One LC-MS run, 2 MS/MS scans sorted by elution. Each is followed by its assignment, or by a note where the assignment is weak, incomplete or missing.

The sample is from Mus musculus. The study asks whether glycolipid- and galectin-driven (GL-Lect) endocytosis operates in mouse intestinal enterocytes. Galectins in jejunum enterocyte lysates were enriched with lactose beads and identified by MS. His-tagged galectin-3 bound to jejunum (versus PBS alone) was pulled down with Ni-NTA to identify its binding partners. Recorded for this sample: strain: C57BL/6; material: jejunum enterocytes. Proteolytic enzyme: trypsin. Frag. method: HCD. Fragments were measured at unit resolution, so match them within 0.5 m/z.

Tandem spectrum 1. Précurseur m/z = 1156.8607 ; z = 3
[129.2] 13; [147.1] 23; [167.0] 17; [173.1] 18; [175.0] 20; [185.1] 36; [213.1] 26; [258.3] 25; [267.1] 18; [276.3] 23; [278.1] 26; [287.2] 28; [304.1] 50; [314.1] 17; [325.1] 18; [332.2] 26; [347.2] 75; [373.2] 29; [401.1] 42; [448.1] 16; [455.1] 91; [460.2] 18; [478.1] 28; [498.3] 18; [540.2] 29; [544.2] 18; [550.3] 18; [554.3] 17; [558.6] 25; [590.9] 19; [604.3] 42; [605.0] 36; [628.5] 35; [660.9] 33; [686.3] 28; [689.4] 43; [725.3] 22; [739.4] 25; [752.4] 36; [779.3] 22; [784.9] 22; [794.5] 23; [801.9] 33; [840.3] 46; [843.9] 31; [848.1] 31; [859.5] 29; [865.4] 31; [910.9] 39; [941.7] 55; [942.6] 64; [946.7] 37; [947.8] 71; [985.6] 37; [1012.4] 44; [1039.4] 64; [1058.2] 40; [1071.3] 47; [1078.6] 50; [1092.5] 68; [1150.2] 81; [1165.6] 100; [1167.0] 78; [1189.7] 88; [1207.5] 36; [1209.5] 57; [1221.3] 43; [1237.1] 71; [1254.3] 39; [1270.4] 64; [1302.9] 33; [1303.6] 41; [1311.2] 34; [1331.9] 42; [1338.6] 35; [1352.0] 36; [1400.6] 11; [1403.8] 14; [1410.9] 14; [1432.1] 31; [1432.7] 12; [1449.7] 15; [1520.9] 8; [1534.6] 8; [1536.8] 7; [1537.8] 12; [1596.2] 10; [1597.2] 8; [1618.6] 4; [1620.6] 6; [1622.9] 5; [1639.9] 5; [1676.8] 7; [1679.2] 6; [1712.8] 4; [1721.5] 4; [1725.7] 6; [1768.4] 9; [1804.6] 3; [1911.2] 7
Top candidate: FRC[+47.9847]PEALFQPSFLGMESCGIHETTFNSIMK (prob. 40%)
Assigned peaks: 147.1 -> y1, 278.1 -> y2, 304.1 -> b2, 373.2 -> y3-H2O, 455.1 -> b3, 460.2 -> y4-H2O, 478.1 -> y4, 689.4 -> y12(2+), 739.4 -> y6, 752.4 -> b6, 840.3 -> y7, 865.4 -> b7, 910.9 -> b24(3+), 942.6 -> b16-H2O(2+) or y17(2+), 1012.4 -> b8, 1207.5 -> y10, 1302.9 -> y23(2+), 1596.2 -> b28(2+)

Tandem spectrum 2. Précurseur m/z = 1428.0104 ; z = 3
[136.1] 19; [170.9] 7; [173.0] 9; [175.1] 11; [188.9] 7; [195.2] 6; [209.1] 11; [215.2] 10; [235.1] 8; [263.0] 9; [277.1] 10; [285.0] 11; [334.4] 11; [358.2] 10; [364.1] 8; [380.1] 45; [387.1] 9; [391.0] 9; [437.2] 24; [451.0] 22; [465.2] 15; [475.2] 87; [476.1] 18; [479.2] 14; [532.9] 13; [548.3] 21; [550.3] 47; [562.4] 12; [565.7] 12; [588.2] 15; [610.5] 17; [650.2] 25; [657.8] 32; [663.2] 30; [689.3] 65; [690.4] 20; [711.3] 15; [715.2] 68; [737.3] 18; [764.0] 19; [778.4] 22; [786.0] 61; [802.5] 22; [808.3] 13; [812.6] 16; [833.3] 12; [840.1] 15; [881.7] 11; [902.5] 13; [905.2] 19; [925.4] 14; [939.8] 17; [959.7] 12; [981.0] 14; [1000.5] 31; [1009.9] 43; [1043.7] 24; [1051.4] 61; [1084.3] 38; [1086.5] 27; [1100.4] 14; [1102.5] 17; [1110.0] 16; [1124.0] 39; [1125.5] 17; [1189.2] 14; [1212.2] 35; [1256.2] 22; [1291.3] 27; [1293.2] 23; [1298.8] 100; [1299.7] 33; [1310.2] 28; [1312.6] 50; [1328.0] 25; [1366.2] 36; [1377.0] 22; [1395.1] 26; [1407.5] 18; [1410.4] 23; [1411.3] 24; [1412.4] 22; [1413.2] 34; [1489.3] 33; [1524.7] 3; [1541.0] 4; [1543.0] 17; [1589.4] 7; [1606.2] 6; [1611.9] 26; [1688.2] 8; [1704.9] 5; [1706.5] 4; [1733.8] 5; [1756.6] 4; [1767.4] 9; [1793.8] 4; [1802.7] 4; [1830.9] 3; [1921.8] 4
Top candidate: LCYVALDFEQEM[+15.9949]ATAASSSSLEKSYELPDGQVITIGNER isolated at M+1 (prob. 25%); alternatively LCYVALDFEQ[+0.9840]EM[+15.9949]ATAASSSSLEKSYELPDGQVITIGNER (prob. 15%)
Assigned peaks, assuming the first: 136.1 -> Y immonium, 175.1 -> y1, 188.9 -> a2, 380.1 -> b3, 475.2 -> y4, 476.1 -> y4 isotope, 479.2 -> b4, 550.3 -> b5, 588.2 -> y5, 663.2 -> b6, 689.3 -> y6, 690.4 -> y6 isotope, 778.4 -> b7, 802.5 -> y7, 808.3 -> y22(3+), 925.4 -> b8, 1086.5 -> y10, 1298.8 -> y12, 1299.7 -> y12 isotope, 1377.0 -> y26(2+), 1589.4 -> b29-H2O(2+)